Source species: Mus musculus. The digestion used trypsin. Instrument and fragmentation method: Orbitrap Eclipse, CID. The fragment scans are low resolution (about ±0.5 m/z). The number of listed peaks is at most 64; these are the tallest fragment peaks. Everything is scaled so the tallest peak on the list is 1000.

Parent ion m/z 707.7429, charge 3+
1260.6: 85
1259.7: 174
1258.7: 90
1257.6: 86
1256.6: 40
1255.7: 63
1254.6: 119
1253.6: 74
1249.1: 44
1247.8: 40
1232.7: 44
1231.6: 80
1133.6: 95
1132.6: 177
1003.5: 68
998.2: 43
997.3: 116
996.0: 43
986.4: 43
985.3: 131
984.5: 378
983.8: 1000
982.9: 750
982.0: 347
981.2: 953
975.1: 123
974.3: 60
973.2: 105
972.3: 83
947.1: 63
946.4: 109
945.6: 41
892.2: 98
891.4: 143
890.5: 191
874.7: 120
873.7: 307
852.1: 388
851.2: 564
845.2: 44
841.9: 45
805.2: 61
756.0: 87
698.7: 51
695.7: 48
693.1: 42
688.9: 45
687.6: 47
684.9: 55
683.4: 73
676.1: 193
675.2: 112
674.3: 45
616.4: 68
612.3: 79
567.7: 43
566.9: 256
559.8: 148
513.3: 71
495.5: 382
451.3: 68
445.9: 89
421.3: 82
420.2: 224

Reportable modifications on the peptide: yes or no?
Yes. Reportable: a TMTpro tag on the N-terminus and a TMTpro tag on K11.

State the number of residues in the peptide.
Residues: 12.

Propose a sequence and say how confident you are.
1. (tmtpro)-AHVYVEEVPWK(tmtpro)R - 0.99

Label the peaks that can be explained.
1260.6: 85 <n/a>
1259.7: 174 <n/a>
1258.7: 90 <n/a>
1257.6: 86 <n/a>
1256.6: 40 <n/a>
1255.7: 63 <n/a>
1254.6: 119 <n/a>
1253.6: 74 <n/a>
1249.1: 44 <n/a>
1247.8: 40 <y7>
1232.7: 44 <b8 M+1>
1231.6: 80 <b8>
1133.6: 95 <b7 M+1>
1132.6: 177 <b7>
1003.5: 68 <b6>
998.2: 43 <n/a>
997.3: 116 <n/a>
996.0: 43 <n/a>
986.4: 43 <n/a>
985.3: 131 <n/a>
984.5: 378 <n/a>
983.8: 1000 <n/a>
982.9: 750 <n/a>
982.0: 347 <n/a>
981.2: 953 <n/a>
975.1: 123 <n/a>
974.3: 60 <n/a>
973.2: 105 <n/a>
972.3: 83 <n/a>
947.1: 63 <n/a>
946.4: 109 <n/a>
945.6: 41 <n/a>
892.2: 98 <n/a>
891.4: 143 <n/a>
890.5: 191 <y4>
874.7: 120 <n/a>
873.7: 307 <y11^2>
852.1: 388 <n/a>
851.2: 564 <n/a>
845.2: 44 <n/a>
841.9: 45 <n/a>
805.2: 61 <y10^2>
756.0: 87 <n/a>
698.7: 51 <n/a>
695.7: 48 <n/a>
693.1: 42 <n/a>
688.9: 45 <n/a>
687.6: 47 <n/a>
684.9: 55 <n/a>
683.4: 73 <n/a>
676.1: 193 <n/a>
675.2: 112 <n/a>
674.3: 45 <n/a>
616.4: 68 <b8^2>
612.3: 79 <b3>
567.7: 43 <n/a>
566.9: 256 <b7^2>
559.8: 148 <y6^2>
513.3: 71 <b2>
495.5: 382 <y5^2>
451.3: 68 <n/a>
445.9: 89 <y4^2>
421.3: 82 <n/a>
420.2: 224 <n/a>

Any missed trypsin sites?
Uncut after K11; total 1.

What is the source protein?
Uricase (Uox, P25688), residues 108 to 119.